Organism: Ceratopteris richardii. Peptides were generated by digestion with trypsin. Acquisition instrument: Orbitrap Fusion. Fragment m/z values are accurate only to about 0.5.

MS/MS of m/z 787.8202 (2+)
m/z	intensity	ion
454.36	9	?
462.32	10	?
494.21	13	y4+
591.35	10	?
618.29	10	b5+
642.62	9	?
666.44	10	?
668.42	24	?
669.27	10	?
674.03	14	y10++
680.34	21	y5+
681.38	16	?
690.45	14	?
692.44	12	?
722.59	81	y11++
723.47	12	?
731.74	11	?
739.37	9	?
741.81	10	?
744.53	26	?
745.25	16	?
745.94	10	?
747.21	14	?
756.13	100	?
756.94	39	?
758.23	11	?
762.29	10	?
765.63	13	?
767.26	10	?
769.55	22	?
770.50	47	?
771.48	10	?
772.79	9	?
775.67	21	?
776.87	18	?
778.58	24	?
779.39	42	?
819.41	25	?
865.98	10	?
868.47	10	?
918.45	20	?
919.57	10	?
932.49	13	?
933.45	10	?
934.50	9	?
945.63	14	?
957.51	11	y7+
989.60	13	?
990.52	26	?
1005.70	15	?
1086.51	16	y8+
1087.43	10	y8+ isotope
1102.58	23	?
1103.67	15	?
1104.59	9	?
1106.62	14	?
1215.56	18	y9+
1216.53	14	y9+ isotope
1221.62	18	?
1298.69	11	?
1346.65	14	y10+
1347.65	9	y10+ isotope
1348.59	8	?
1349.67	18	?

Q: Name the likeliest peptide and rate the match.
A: MPMEENYWEAM(ox)K, probability 0.99

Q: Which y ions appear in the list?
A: y4, y5, y7, y8, y9, y10 and y11.

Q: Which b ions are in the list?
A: b5.